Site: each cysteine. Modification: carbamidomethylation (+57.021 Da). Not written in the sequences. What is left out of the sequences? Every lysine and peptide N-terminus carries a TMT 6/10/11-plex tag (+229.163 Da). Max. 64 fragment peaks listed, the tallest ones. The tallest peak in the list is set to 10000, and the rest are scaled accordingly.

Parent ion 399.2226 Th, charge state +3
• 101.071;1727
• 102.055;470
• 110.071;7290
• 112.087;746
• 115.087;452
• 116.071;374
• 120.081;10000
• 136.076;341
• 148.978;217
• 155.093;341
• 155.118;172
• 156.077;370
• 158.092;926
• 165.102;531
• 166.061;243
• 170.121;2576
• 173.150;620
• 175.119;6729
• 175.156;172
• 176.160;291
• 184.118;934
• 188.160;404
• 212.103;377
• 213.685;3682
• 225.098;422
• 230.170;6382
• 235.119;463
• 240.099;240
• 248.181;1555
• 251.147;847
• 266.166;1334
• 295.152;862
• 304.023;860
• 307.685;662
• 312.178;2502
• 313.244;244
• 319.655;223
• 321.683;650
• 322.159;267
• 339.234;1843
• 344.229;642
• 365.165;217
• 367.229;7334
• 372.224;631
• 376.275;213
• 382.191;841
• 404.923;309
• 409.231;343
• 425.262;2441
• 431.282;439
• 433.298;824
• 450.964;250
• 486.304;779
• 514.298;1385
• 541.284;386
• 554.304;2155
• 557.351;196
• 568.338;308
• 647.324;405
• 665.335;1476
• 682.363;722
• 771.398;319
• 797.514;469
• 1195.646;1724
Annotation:
101.071  imm(Q)
102.055  imm(E)
110.071  imm(H)
112.087  imm(R-17)
120.081  imm(F)
158.092  y1-17
175.119  y1
184.118  b1^2
230.170  whole tag
295.152  y2-17
312.178  y2
321.683  b3^2
339.234  a1
367.229  b1
425.262  y3
486.304  a2
514.298  b2
554.304  y4
665.335  y5-17
682.363  y5
771.398  b4
1195.646  prec
Putative IDs:
#1 HFQELHR - 0.99
Modified residues: only the fixed ones | Calculated mass: 1194.6461 Da | Precursor mass error: -0.1 ppm | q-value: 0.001 | Protein: Phospholipase D2 (PLD2, O14939) | Position in protein: 106-112 | Organism: Homo sapiens | Measured neutral mass: 1194.646 Da | Order taken from the database: none

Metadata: Source species: Homo sapiens. Sample details: material: esophageal biopsy; multiplexed: Barrett's esophagus, paired adjacent normal and non-Barrett's control biopsies. Protease: trypsin. MS/MS acquired on Q Exactive HF-X. Peaks come from MaxQuant's processed lists, in which most multiply charged fragments are given as 1+.